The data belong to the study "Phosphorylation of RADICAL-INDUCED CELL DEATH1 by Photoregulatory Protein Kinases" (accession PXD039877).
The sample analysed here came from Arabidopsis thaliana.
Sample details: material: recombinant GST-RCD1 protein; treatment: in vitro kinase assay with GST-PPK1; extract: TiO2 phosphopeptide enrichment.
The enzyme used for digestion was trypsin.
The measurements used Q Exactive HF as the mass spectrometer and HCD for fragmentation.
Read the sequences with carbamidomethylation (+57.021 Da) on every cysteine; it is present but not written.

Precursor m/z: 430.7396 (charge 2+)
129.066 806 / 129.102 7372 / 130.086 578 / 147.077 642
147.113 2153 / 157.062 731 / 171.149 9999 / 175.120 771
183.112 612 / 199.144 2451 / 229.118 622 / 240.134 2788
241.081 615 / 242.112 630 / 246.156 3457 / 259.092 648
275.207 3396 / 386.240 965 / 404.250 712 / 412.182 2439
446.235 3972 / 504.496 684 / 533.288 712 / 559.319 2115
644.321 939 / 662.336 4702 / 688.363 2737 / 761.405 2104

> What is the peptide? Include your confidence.
VVEEEKK - 99%

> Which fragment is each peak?
ion	m/z
a2	171.149
y1-H2O	129.102
y5	662.336
y2	275.207
b2	199.144
y1	147.113
y6	761.405
y3-H2O	386.240
y5-H2O	644.321
y3	404.250
y4	533.288
internal EE	259.092
internal VE	229.118
internal EE-H2O	241.081
y1-NH3	130.086

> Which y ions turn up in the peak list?
y1, y2, y3, y4, y5 and y6.